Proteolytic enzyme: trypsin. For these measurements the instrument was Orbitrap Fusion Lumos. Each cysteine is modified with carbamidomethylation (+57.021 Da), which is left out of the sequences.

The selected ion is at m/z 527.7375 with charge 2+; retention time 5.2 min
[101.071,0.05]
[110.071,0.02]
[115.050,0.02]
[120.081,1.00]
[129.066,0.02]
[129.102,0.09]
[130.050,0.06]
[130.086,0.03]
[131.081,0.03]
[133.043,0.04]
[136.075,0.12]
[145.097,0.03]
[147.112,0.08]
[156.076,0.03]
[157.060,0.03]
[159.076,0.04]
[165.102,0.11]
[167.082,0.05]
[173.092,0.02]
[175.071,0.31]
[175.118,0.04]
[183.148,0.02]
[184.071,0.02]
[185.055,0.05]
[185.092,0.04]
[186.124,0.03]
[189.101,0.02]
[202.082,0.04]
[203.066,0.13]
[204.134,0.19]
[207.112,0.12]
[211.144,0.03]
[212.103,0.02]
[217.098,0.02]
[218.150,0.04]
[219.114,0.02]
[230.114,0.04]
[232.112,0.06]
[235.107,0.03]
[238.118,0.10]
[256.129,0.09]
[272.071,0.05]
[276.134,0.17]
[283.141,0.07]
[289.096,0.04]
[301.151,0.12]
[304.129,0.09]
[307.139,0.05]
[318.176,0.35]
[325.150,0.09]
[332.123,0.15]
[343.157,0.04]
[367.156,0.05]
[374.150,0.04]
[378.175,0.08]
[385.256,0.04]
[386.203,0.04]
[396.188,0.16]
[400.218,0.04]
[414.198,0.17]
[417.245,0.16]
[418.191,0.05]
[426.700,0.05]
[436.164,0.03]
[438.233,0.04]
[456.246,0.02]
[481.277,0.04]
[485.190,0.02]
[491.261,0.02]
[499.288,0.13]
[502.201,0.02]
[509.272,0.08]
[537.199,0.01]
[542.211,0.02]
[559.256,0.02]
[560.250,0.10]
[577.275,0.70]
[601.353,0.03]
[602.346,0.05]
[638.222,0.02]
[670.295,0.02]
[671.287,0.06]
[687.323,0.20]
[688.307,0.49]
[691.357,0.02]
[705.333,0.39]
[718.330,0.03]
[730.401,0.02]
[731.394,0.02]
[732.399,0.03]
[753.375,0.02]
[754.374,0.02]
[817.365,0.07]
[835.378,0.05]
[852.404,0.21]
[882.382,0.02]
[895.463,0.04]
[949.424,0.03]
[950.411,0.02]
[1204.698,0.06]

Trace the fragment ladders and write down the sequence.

A precursor at m/z 527.7375 with charge 2+ means a neutral mass of 1053.460 Da.

From the C-terminus, the y series, with water plus one proton (19.018) as its origin:
y1 147.112: +128.094 = K
y2 204.134: +57.022 = G
y3 318.176: +114.042 = N
y4 417.245: +99.069 = V
y5 577.275: +160.030 = C(+57.02)
y6 705.333: +128.058 = Q
y7 852.404: +147.071 = F
End of the y ladder to MH+: 202.06 = perhaps A + M, or D + S (order unknown)

Reading the b ions from the N-terminus, with a proton (1.007) as the start:
b2 203.066: +202.059 = perhaps A + M, or D + S (order unknown)
b(n) 638.222: +435.156 = unidentified residues

The steps fix [gap 202.059]FQCVNGK, where a mass stands for residues that they leave open.

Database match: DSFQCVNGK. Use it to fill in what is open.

Gap 202.059 -> DS (202.059)
Peptide mass: 1053.455 Da (calculated).

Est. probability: 90%
Peak assignments: Q immonium (101.071) | F immonium (120.081) | y1-H2O (129.102) | y1-NH3 (130.086) | C(cam) immonium (133.043) | y1 (147.112) | a2 (175.071) | b2-H2O (185.055) | y2-H2O (186.124) | b2 (203.066) | y2 (204.134) | internal SF-CO (207.112) | internal SF-H2O (217.098) | internal SF (235.107) | internal FQ (276.134) | internal QC (289.096) | y3-NH3 (301.151) | y3 (318.176) | b3-H2O (332.123) | internal CVN (374.150) | y4-NH3 (400.218) | y4 (417.245) | y7-NH3(2+) (418.191) | y7(2+) (426.700) | internal FQC (436.164) | y5-NH3 (560.250) | y5 (577.275) | b5 (638.222) | y6-NH3 (688.307) | y6 (705.333) | y7-NH3 (835.378) | y7 (852.404)